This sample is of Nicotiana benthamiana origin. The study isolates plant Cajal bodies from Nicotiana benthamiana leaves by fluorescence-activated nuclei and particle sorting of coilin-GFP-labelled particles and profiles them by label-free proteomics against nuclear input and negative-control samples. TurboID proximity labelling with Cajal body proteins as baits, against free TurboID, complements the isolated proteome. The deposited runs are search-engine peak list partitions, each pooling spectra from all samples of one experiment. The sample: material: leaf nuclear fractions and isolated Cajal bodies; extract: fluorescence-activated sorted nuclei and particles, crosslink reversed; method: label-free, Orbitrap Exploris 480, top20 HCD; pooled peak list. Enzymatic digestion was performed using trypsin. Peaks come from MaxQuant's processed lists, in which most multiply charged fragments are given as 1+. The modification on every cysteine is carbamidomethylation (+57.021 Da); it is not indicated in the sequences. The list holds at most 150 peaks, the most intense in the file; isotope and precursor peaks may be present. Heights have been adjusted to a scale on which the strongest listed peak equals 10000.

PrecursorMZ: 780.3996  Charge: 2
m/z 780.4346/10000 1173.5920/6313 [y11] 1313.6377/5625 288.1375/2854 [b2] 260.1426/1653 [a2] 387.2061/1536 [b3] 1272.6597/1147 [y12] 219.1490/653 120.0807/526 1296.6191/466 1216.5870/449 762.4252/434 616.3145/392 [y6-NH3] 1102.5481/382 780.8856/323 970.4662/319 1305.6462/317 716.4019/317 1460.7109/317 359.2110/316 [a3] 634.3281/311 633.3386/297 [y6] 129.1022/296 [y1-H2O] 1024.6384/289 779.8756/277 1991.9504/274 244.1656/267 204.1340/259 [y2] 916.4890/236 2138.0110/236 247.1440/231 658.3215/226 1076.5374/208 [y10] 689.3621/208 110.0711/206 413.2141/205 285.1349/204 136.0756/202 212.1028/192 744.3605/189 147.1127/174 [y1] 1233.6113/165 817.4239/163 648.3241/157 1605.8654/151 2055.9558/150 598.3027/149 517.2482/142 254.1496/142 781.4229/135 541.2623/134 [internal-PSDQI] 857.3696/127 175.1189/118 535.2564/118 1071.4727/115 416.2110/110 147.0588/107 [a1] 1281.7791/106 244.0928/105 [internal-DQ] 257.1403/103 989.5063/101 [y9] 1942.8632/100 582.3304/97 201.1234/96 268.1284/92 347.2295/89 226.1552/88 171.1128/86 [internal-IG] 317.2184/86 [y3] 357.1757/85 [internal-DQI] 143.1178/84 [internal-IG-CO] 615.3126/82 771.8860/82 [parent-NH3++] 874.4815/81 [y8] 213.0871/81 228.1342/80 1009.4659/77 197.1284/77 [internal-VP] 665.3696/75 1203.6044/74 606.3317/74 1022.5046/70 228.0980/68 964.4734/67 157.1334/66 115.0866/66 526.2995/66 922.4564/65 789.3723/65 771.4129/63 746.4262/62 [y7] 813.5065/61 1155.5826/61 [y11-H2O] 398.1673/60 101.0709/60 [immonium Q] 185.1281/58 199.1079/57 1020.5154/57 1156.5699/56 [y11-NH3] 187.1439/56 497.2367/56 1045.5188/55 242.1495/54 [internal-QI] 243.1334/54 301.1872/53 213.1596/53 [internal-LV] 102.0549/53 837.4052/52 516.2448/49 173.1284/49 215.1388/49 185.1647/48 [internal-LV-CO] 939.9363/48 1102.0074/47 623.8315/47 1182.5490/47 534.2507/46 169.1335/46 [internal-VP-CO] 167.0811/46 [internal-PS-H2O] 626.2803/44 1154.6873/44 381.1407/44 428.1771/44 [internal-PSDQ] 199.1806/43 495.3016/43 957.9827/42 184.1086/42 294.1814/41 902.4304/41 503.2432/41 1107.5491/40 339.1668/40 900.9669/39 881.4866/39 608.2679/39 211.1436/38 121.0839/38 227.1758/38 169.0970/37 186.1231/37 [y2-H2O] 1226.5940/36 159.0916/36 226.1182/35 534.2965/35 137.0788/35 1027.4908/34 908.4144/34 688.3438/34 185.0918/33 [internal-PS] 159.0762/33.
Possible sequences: {"(+43.01)-MLVPSDQIGCVIGK": "strong"}
Modifications: carbamylation on the N-terminus; Error: -0.1 ppm; Explained intensity: 36%; Bond coverage: 10 of 13; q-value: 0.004; Observed mass: 1558.785 Da; Order not fixed by the main ion series: M1-L2, G9-V11